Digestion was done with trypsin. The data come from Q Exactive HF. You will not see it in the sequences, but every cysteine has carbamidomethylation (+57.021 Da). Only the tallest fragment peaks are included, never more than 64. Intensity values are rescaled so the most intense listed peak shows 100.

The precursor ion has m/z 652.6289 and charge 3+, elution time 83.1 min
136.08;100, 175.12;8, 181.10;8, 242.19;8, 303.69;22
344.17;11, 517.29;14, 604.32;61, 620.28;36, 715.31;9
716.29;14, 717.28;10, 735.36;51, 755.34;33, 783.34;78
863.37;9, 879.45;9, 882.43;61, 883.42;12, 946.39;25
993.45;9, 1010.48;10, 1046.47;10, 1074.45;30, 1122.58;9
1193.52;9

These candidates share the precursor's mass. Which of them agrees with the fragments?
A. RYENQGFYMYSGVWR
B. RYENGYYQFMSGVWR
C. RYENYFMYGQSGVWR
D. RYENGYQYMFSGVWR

B - RYENGYYQFMSGVWR. Ion types: b and y; matched: 3 for A, 10 for B, 3 for C and 7 for D.

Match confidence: 90%
Interpreted peaks: y1 at 175.12, y4 at 517.29, y5 at 604.32, y6 at 735.36, y7 at 882.43, y8 at 1010.48, b5 at 620.28, b6 at 783.34, b7 at 946.39, b8 at 1074.45, y2-NH3 at 344.17, y8-NH3 at 993.45, a6 at 755.34, a8 at 1046.47, imm(Y) at 136.08